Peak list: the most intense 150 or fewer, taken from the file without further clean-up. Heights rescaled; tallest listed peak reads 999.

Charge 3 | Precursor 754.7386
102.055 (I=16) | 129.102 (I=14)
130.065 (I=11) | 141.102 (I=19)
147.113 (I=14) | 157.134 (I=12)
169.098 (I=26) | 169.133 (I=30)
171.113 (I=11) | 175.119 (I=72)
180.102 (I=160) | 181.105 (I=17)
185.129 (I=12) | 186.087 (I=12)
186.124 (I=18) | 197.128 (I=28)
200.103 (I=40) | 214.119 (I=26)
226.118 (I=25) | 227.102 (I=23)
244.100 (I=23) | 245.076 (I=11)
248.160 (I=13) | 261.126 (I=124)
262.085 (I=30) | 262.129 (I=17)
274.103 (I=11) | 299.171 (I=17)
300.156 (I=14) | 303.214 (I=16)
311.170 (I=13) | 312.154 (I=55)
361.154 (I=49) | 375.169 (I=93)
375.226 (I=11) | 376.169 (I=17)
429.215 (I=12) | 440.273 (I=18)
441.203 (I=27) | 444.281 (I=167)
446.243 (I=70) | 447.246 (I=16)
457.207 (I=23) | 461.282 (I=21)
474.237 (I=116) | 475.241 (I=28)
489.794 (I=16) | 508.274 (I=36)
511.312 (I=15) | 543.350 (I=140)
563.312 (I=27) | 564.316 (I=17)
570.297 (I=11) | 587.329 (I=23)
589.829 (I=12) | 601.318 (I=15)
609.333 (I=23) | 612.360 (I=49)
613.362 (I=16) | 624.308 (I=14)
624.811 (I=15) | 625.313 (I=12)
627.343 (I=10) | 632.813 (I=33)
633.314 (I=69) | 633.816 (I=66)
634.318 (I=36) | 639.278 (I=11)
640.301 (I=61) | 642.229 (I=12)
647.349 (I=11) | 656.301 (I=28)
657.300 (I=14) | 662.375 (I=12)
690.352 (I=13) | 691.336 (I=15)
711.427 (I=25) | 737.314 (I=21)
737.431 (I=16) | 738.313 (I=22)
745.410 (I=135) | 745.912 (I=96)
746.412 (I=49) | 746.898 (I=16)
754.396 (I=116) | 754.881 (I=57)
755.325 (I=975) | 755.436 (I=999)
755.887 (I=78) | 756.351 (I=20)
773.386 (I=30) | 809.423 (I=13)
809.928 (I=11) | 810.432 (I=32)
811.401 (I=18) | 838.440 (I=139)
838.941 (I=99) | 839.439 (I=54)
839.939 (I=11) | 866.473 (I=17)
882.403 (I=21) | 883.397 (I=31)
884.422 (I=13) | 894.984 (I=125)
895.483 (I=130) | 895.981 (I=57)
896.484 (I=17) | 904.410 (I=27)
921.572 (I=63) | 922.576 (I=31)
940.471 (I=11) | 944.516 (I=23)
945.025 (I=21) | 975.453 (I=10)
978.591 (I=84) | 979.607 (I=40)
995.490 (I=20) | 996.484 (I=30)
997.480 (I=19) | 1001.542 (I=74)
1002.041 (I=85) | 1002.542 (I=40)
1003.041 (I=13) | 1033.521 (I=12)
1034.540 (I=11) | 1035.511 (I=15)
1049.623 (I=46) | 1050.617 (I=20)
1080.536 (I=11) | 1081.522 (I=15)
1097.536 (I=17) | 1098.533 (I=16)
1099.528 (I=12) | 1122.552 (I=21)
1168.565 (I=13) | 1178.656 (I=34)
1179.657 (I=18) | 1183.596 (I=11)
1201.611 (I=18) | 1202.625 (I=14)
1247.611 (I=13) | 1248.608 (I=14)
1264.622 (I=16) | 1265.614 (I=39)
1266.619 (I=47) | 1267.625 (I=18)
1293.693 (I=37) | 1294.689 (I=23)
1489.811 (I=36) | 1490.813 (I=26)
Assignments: {"175.119": "y1 +R", "303.214": "y2 +K", "440.273": "y3 +H", "511.312": "y4 +A", "612.360": "y5 +T", "711.427": "y6 +V", "921.572": "y8 +PL", "461.282": "y8++", "978.591": "y9 +G", "489.794": "y9++", "1049.623": "y10 +A", "1178.656": "y11 +E", "589.829": "y11++", "1293.693": "y12 +D", "647.349": "y12++", "1489.811": "y14 +PV", "745.410": "y14++", "838.440": "y16++ +GE", "894.984": "y17++ +I", "944.516": "y18++ +V", "1001.542": "y19++ +N", "261.126": "b2 +IM[+15.9949]", "375.169": "b3 +N", "474.237": "b4 +V", "587.329": "b5 +I", "773.386": "b7 +GE", "197.128": "b2-CH4SO", "311.170": "b3-CH4SO", "457.207": "b4-NH3", "570.297": "b5-NH3", "756.351": "b7-NH3", "1266.619": "b12-H2O", "446.243": "a4", "171.113": "int IG", "186.124": "int NV-CO", "214.119": "int NV", "226.118": "int AGP", "227.102": "int EP", "245.076": "int DE", "262.085": "int M[+15.9949]N", "300.156": "int IGE", "312.154": "int PVD", "361.154": "int M[+15.9949]NV", "102.055": "immonium E", "262.129": "b2 13C", "376.169": "b3 13C", "447.246": "a4 13C", "475.241": "b4 13C", "613.362": "y5 13C", "745.912": "y14++ 13C", "746.412": "y14++ 13C2", "838.941": "y16++ 13C", "839.439": "y16++ 13C2", "839.939": "y16++ 13C3", "895.483": "y17++ 13C", "895.981": "y17++ 13C2", "896.484": "y17++ 13C3", "922.576": "y8 13C", "945.025": "y18++ 13C", "1002.041": "y19++ 13C", "1002.542": "y19++ 13C2", "1003.041": "y19++ 13C3", "1179.657": "y11 13C", "1267.625": "b12-H2O 13C", "1294.689": "y12 13C", "1490.813": "y14 13C"}
Leading candidate: IM[+15.9949]NVIGEPVDEAGPLVTAHKR (very high)
Monoisotopic mass: 2261.1838 Da | Mass error: +4.5 ppm | Matched intensity: 40% | Residues the ladder does not order: I1-M2, G6-E7, P8-V9, P14-L15
Likely also present: AQVQNDPEIPAGTEM[+15.9949]VSTTVR, charge 3, m/z 753.70; its peaks: b2 200.103, b3 299.171, y5 563.312, b6 656.301, y7 809.423, y12 1264.622

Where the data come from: Proteins were digested with trypsin. Spectra from Orbitrap Exploris 480, fragmentation method HCD.